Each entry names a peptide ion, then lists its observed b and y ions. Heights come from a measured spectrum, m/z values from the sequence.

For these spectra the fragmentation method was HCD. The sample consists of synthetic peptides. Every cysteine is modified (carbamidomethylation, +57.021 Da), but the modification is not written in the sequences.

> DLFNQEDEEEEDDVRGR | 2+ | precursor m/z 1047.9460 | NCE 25
175.119 2 y1
232.140 5 y2
376.187 2 b3
487.310 37 y4
490.230 2 b4
602.337 23 y5
617.271 11 y10^2+
618.288 4 b5
674.784 7 y11^2+
717.364 4 y6
747.331 5 b6
803.335 3 y13^2+
846.406 6 y7
860.356 5 y14^2+
862.358 14 b7
933.890 6 y15^2+
975.449 4 y8
990.432 100 y16^2+
991.400 7 b8
1104.492 5 y9
1120.443 6 b9
1233.534 26 y10
1249.485 6 b10
1348.561 5 y11
1378.528 2 b11
1493.555 8 b12
1608.582 12 b13
1863.751 2 b15

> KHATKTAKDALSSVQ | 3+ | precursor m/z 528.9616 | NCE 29
147.076 100 y1
246.145 11 y2
266.161 7 b2
283.674 1 b5^2+
333.177 1 y3
334.198 1 b6^2+
337.198 4 b3
369.716 1 b7^2+
420.209 1 y4
433.764 1 b8^2+
438.246 3 b4
491.277 1 b9^2+
526.796 3 b10^2+
566.341 2 b5
583.338 10 b11^2+
604.330 1 y6
624.843 1 y12^2+
626.854 10 b12^2+
660.362 1 y13^2+
667.389 2 b6
670.370 43 b13^2+
719.904 50 b14^2+
728.891 5 y14^2+
738.426 2 b7
866.521 1 b8
981.548 1 b9
1052.585 1 b10
1165.669 1 b11
1252.701 1 b12

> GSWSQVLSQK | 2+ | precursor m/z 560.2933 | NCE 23
145.061 7 b2
147.113 12 y1
275.171 7 y2
331.140 10 b3
351.711 1 y6^2+
362.203 83 y3
395.227 1 y7^2+
418.172 13 b4
475.287 39 y4
488.267 78 y8^2+
531.783 7 y9^2+
546.231 7 b5
574.356 37 y5
645.299 16 b6
702.414 39 y6
758.383 24 b7
789.446 100 y7
845.415 4 b8
973.474 4 b9
975.526 15 y8

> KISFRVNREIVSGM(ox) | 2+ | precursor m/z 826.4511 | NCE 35
166.053 100 y1
223.075 20 y2
242.186 14 b2
310.107 17 y3
501.304 21 b8^2+
565.825 57 b9^2+
622.367 22 b10^2+
632.388 17 b5
671.901 20 b11^2+
715.417 13 b12^2+
743.928 50 b13^2+
762.404 24 y13^2+
1020.514 10 y9

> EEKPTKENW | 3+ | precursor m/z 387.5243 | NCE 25
205.097 100 y1
387.187 5 b3
387.693 20 y6^2+
421.716 10 b7^2+
451.740 27 y7^2+
478.738 33 b8^2+
484.240 8 b4
516.261 16 y8^2+
576.278 26 y4
677.325 16 y5
774.378 39 y6